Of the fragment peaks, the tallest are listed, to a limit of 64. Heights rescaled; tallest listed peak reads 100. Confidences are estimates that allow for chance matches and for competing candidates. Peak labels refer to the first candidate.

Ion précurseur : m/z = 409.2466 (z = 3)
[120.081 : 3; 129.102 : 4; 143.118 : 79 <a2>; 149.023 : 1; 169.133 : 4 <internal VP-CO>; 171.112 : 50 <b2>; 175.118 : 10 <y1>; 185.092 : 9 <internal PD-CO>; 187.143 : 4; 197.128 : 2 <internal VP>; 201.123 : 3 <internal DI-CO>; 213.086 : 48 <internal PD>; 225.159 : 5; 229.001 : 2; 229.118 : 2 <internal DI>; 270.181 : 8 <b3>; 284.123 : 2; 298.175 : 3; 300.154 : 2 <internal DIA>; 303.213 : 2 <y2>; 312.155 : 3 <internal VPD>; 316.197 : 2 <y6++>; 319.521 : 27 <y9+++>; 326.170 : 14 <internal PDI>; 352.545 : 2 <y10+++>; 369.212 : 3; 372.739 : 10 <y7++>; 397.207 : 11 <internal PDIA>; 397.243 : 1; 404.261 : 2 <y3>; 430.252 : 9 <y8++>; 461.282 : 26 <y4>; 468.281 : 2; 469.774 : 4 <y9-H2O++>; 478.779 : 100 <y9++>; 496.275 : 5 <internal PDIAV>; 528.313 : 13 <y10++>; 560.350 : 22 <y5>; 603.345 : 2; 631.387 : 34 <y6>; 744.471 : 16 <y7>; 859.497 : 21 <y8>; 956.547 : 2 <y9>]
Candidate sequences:
- GIVPDIAVGTKR, probability 99%
Elemental formula: C54H96N16O16
Calculated mass: 1224.7190 Da
Cleavages seen: 10 of 11
Protein match: Polypyrimidine tract-binding protein 1 (PTBP1, P26599)
Precursor neutral mass: 1224.718 Da

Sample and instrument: Sample origin: Homo sapiens. Conditions of this sample: strain: K562; material: nuclei; treatment: UV crosslinking; dose: 0.4 J/cm2 UVC; extract: serial poly(A) RNA interactome capture; method: nanoLC-MS/MS Q Exactive Plus, data-dependent; fraction: strong anion exchange pH 11. Peptide fragmentation: HCD.